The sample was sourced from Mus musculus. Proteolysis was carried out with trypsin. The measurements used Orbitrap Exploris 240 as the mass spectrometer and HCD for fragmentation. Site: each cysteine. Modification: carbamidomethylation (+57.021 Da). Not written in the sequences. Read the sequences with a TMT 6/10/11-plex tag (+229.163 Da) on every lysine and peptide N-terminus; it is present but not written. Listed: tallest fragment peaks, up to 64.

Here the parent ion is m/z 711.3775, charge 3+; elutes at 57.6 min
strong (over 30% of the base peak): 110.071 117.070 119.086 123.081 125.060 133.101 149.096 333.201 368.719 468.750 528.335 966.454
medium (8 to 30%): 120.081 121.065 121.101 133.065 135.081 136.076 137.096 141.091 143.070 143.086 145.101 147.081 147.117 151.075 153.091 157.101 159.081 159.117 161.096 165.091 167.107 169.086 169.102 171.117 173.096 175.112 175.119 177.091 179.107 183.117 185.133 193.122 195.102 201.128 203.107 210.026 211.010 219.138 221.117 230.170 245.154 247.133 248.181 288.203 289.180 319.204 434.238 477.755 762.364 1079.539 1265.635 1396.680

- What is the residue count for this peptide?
  17 amino acid residues.

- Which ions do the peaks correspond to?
  175.119 (y1 +R); 288.203 (y2 +I); 762.364 (y6); 966.454 (y8 +GF); 1079.539 (y9 +I); 1265.635 (y11 +SV); 1396.680 (y12 +M); 528.335 (b3 +AVQ); 333.201 (b4(2+) +H); 368.719 (b5(2+) +A); 434.238 (b6(2+) +M); 477.755 (b7(2+) +S); 468.750 (b7-H2O(2+)); 110.071 (immonium H); 120.081 (immonium F); 230.170 (cleaved tag)

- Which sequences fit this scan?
  1. AVQHAMSVIGFSEEEIR	0.99

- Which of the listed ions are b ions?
  b3, b4, b5, b6 and b7.